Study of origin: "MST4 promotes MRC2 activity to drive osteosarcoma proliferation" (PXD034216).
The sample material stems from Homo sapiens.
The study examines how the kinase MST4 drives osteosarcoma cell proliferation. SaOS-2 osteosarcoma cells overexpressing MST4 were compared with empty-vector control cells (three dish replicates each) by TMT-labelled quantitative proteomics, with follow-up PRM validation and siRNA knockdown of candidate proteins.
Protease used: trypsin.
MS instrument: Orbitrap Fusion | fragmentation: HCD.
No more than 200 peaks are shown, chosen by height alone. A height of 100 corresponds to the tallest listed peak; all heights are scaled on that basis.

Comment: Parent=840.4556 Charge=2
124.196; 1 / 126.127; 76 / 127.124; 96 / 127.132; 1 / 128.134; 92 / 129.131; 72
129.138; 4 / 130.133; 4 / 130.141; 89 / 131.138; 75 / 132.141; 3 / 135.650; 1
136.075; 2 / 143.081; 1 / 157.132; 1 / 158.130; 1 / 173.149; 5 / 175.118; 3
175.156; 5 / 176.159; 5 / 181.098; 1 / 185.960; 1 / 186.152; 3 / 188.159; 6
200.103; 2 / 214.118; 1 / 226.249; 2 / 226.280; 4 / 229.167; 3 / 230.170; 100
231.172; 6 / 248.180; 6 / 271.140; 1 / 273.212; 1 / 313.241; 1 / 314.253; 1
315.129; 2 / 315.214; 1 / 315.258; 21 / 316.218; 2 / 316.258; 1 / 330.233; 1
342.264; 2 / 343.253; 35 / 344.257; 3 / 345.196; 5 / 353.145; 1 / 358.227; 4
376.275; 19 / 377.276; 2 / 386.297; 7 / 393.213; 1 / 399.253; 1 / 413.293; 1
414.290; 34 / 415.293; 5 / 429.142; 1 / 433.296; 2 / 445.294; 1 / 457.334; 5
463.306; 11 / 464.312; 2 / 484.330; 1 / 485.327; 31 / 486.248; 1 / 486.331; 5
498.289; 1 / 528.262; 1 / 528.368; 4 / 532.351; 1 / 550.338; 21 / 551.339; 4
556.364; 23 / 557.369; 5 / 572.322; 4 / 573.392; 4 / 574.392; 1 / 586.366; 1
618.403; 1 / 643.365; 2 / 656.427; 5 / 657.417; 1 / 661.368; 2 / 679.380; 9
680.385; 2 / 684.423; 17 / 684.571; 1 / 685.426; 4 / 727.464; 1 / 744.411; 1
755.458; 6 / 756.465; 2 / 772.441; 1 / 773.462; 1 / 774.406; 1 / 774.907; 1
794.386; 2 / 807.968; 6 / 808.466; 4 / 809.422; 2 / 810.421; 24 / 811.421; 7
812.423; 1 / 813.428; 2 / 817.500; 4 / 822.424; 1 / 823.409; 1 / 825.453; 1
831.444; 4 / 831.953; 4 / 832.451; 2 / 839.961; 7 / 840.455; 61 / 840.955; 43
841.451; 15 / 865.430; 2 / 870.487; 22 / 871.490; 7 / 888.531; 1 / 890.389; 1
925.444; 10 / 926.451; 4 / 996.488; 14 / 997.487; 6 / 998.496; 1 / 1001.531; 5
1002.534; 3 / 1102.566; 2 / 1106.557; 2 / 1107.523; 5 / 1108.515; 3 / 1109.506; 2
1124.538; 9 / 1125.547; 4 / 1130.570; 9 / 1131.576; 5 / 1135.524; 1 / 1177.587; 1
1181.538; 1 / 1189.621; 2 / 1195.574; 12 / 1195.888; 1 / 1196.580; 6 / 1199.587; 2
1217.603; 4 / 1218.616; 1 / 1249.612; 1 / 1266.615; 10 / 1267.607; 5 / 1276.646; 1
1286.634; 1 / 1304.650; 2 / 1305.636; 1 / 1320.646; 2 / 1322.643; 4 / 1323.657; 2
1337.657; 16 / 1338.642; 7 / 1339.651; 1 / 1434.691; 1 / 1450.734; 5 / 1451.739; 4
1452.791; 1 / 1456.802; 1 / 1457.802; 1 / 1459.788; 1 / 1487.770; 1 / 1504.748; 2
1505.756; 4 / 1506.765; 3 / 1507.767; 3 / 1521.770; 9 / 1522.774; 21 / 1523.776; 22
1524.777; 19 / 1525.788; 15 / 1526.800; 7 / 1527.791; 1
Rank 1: [TMT6plex]-LAAAQADMESSK[TMT6plex] (confident, 99%)
PTMs: a TMT 6/10/11-plex tag on the N-terminus and a TMT 6/10/11-plex tag on K12; Molecular formula: C65[13C]8H124N16[15N]2O24S; Bonds covered: 11 of 11; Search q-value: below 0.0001; Protein: Guanylate kinase (GUK1, Q16774); Location: 149-160; Precursor neutral mass: 1678.897 Da
Explained peaks:
126.127: reporter ion
127.124: reporter ion
127.132: reporter ion
128.134: reporter ion
129.131: reporter ion
129.138: reporter ion
130.133: reporter ion
130.141: reporter ion
131.138: reporter ion
132.141: reporter ion 13C
143.081: int AA
200.103: int AQ
214.118: int AAA
230.170: cleaved tag
231.172: cleaved tag 13C
271.140: int AAQ
315.129: int QAD
315.258: a(1)
316.258: a(1) 13C
343.253: b(1)
344.257: b(1) 13C
376.275: y(1)
377.276: y(1) 13C
386.297: a(2)
414.290: b(2)
415.293: b(2) 13C
445.294: y(2)-H2O
457.334: a(3)
463.306: y(2)
464.312: y(2) 13C
485.327: b(3)
486.331: b(3) 13C
528.368: a(4)
550.338: y(3)
551.339: y(3) 13C
556.364: b(4)
557.369: b(4) 13C
656.427: a(5)
661.368: y(4)-H2O
679.380: y(4)
680.385: y(4) 13C
684.423: b(5)
685.426: b(5) 13C
727.464: a(6)
755.458: b(6)
756.465: b(6) 13C
810.421: y(5)
811.421: y(5) 13C
812.423: y(5) 13C2
831.444: prec-H2O++
831.953: prec-H2O++ 13C
832.451: prec-H2O++ 13C2
840.455: prec++
840.955: prec++ 13C
841.451: prec++ 13C2
870.487: b(7)
871.490: b(7) 13C
925.444: y(6)
926.451: y(6) 13C
996.488: y(7)
997.487: y(7) 13C
998.496: y(7) 13C2
1001.531: b(8)
1002.534: b(8) 13C
1102.566: a(9)
1107.523: y(8)-NH3
1124.538: y(8)
1125.547: y(8) 13C
1130.570: b(9)
1131.576: b(9) 13C
1195.574: y(9)
1196.580: y(9) 13C
1199.587: b(10)-H2O
1217.603: b(10)
1218.616: b(10) 13C
1266.615: y(10)
1267.607: y(10) 13C
1337.657: y(11)